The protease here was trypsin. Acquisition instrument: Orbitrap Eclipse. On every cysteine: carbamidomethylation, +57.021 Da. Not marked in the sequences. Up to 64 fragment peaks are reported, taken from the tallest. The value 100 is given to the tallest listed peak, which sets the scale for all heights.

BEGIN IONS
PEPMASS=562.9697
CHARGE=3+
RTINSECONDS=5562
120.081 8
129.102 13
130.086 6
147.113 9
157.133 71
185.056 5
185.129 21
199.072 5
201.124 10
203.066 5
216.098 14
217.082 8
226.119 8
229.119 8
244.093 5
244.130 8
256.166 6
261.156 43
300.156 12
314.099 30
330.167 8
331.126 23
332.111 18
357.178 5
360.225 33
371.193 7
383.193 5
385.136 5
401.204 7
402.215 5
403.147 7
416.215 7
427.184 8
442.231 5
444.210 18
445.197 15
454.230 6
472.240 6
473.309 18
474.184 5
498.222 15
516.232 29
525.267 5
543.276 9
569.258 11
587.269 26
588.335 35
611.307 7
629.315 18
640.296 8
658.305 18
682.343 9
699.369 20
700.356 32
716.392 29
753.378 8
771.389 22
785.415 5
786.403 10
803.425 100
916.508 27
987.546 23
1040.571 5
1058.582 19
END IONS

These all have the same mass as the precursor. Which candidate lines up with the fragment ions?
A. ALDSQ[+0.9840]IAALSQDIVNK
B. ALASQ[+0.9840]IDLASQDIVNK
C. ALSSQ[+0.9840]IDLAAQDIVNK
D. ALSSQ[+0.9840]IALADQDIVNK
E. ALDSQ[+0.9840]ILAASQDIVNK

(A)
A count of matched b and y ions gives 17 for A, 13 for B, 7 for C, 8 for D and 13 for E.

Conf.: 98%
Matched peaks: 803.425 -> y7, 157.133 -> a2, 261.156 -> y2, 588.335 -> y5, 360.225 -> y3, 700.356 -> b7, 314.099 -> internal DSQ[+0.9840]-H2O, 716.392 -> y6, 516.232 -> b5, 916.508 -> y8, 987.546 -> y9, 331.126 -> internal SQD, 771.389 -> b8, 185.129 -> b2, 699.369 -> y6-NH3, 1058.582 -> y10, 332.111 -> internal DSQ[+0.9840], 629.315 -> b6, 473.309 -> y4, 444.210 -> internal LSQD, 498.222 -> b5-H2O, 216.098 -> internal SQ, 129.102 -> y1-H2O, 300.156 -> b3, 786.403 -> y7-NH3, 201.124 -> internal LS, 147.113 -> y1, 682.343 -> b7-H2O, 330.167 -> internal SQ[+0.9840]I, 244.130 -> y2-NH3, 753.378 -> b8-H2O, 217.082 -> internal SQ[+0.9840], 229.119 -> internal LD, 401.204 -> internal SQ[+0.9840]IA, 611.307 -> b6-H2O, 256.166 -> internal IAA, 130.086 -> y1-NH3, 402.215 -> y7(2+), 442.231 -> internal DIVN, 1040.571 -> y10-H2O, 357.178 -> internal QDI, 199.072 -> internal SQ[+0.9840]-H2O, 203.066 -> internal DS, 185.056 -> internal DS-H2O, 785.415 -> y7-H2O, 244.093 -> internal QD